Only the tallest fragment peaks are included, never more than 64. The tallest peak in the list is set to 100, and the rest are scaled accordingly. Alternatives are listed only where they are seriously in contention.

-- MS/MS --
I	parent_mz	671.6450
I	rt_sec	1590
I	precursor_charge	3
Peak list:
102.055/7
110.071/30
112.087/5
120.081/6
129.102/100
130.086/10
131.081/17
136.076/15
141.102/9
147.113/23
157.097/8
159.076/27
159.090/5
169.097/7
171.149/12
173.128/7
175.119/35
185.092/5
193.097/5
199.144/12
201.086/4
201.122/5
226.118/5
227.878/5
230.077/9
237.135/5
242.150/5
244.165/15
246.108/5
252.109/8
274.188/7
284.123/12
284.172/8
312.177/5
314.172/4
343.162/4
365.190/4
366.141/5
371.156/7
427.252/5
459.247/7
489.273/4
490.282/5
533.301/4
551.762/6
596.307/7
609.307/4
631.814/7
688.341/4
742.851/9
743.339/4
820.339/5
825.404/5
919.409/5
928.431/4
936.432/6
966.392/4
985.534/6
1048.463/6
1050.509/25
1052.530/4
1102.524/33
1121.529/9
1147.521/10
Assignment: SASPADPEHAPEEVHFHR
Confidence: 99%
Also possible: n/a
Modifications: none | Formula: C87H125N27O29 | Intensity explained: 33% | From protein: Aminopeptidase NAALADL1 (A0A6C0SLC2) | Location: 18-35 | Neutral mass: 2011.913 Da | Residues the ladder does not order: S1-A2, A5-D6, P7-A10, P11-V14
Ion assignments: {"y1+": 175.119, "H immonium": 110.071, "b2+": 159.076, "y8+": 1050.509, "a2+": 131.081, "internal PAD": 284.123, "y12++": 742.851, "E immonium": 102.055, "y3+": 459.247, "y4+": 596.307, "internal SPAD": 371.156, "F immonium": 120.081, "y7-NH3+": 936.432, "b3+": 246.108, "R-NH3 immonium": 112.087, "y16-NH3++": 919.409, "y2+": 312.177, "b4+": 343.162}

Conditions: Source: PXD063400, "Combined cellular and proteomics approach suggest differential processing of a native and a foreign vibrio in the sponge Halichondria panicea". Species of origin: Halichondria panicea. Sponge cells dissociated in Ca/Mg-free seawater with EDTA, lysed in urea/Triton buffer, SP3 clean-up, reduction/alkylation, trypsin/Lys-C digestion, C18 tip desalting; label-free LC-MS/MS on Q Exactive Plus, data-dependent acquisition. Sample details: material: dissociated sponge cells. Digestion enzyme: trypsin. MS2 spectra: HCD, acquired on Q Exactive Plus.